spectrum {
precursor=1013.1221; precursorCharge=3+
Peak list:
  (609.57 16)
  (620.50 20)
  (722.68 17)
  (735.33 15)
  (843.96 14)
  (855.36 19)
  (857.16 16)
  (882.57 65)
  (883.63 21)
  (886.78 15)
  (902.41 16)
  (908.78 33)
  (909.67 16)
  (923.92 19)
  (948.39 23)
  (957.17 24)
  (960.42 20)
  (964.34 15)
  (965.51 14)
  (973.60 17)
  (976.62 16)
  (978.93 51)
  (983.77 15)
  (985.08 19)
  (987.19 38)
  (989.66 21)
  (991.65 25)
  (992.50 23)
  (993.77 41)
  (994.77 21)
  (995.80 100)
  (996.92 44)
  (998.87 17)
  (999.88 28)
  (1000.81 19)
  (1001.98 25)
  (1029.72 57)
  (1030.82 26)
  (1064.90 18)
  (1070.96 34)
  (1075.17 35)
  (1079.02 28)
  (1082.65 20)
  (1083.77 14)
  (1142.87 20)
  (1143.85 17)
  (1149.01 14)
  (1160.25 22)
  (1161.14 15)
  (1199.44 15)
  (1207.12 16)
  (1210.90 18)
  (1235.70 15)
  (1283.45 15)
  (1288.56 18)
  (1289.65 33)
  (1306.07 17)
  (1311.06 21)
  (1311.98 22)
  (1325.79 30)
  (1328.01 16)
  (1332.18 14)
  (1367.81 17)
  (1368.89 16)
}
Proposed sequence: GM[Oxidation]GLSMGTM[Oxidation]IAGWDETGPALFYVDSEGGR
Probability correct: 50%
Competing matches: GMGLSM[Oxidation]GTM[Oxidation]IAGWDETGPALFYVDSEGGR 20%; GM[Oxidation]GLSM[Oxidation]GTMIAGWDETGPALFYVDSEGGR 15%
Interpreted peaks for the first candidate: 620.50 [y6], 882.57 [y8], 1029.72 [y9], 1142.87 [y10], 1367.81 [y13], 735.33 [y14^2], 857.16 [y16^2], 978.93 [y18^2], 1070.96 [y20^2], 1332.18 [y25^2], 1082.65 [b11], 1325.79 [b13], 1160.25 [b22^2], 1311.06 [b25^2 or y12], 883.63 [y8 M+1], 1030.82 [y9 M+1], 1083.77 [b11 M+1], 1143.85 [y10 M+1], 1368.89 [y13 M+1]

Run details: The material is from Selaginella moellendorffii. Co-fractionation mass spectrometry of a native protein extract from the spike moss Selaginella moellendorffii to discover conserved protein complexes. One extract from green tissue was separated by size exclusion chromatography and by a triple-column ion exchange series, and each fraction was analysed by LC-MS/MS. Conditions of this sample: run type: fraction series; material: green tissue; extract: native protein extract, size exclusion chromatography; fraction: SEC fraction 12. Proteins were cut into peptides with trypsin. Instrument | Orbitrap Fusion Lumos. Fragment m/z values are accurate only to about 0.5.